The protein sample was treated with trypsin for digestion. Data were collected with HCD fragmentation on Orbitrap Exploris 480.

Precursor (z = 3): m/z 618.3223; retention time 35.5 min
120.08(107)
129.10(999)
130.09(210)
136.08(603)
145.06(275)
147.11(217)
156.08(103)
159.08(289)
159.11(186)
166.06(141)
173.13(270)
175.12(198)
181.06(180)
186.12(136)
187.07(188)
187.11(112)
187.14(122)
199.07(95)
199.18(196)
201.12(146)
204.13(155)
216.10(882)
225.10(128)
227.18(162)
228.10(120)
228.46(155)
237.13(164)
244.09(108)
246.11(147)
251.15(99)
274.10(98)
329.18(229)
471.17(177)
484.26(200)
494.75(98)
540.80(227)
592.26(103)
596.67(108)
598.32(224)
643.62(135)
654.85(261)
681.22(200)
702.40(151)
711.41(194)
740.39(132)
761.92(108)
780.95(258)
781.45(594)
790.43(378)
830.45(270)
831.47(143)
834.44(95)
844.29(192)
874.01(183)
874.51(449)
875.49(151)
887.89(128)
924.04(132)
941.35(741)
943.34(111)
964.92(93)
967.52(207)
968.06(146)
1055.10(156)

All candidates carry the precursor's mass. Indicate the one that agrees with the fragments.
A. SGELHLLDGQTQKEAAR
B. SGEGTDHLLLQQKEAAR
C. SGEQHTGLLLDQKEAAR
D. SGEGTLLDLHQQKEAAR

Choice D, SGEGTLLDLHQQKEAAR. b and y ions with a match: 5 for A, 6 for B, 4 for C and 10 for D.

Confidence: 99%
Explained peaks:
* 175.12 = y1
* 830.45 = y7
* 484.26 = y8^2
* 540.80 = y9^2
* 598.32 = y10^2
* 654.85 = y11^2
* 761.92 = y13^2
* 790.43 = y14^2
* 145.06 = b2
* 274.10 = b3
* 246.11 = a3